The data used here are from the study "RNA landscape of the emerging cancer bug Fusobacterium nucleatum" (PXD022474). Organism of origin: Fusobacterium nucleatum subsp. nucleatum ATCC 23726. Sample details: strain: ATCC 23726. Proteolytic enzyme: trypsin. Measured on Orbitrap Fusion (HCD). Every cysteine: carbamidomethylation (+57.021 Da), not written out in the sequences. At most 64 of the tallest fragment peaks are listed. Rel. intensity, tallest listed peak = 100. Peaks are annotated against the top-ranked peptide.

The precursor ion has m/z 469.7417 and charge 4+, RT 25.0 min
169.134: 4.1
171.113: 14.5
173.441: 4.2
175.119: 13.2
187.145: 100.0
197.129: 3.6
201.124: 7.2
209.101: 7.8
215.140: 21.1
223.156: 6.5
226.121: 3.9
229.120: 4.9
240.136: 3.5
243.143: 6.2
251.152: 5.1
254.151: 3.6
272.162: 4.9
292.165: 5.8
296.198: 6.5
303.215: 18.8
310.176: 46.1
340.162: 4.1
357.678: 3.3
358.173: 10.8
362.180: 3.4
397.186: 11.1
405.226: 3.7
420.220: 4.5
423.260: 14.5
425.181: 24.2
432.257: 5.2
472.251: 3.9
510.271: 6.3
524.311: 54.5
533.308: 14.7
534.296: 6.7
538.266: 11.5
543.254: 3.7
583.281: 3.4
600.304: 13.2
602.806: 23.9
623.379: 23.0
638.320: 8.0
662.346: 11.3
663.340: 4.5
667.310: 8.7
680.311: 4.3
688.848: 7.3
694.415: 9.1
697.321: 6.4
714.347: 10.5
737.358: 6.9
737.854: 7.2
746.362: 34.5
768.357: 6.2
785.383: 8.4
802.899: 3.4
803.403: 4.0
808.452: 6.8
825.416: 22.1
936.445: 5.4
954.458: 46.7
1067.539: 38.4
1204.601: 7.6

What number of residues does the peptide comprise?
It contains 16 residues.

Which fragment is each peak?
171.11: b2; 175.12: y1; 254.15: b3-H2O; 272.16: b3; 303.22: y2; 425.18: int. N(deam)TAH; 432.26: y3; 533.31: y4; 602.81: y9^2+; 638.32: y10^2+; 662.35: y5; 688.85: y11^2+; 714.35: b13-NH3^2+; 737.36: y12-H2O^2+; 737.85: y12-NH3^2+; 746.36: y12^2+; 802.90: y13^2+; 803.40: y13^2+ iso1; 825.42: y6; 936.45: y7-H2O; 954.46: y7; 1067.54: y8; 1204.60: y9

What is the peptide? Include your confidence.
1. GITIN(deam)TAHIEYETEKR: 99%

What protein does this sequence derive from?
Elongation factor Tu (tuf, Q8R603), residues 60 to 75.

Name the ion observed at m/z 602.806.
You are looking at y9^2+ at m/z 602.806, which corresponds to the last 9 residues (HIEYETEKR), charge 2+.

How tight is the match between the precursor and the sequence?
Theoretical m/z 469.7416; mass error +0.2 ppm.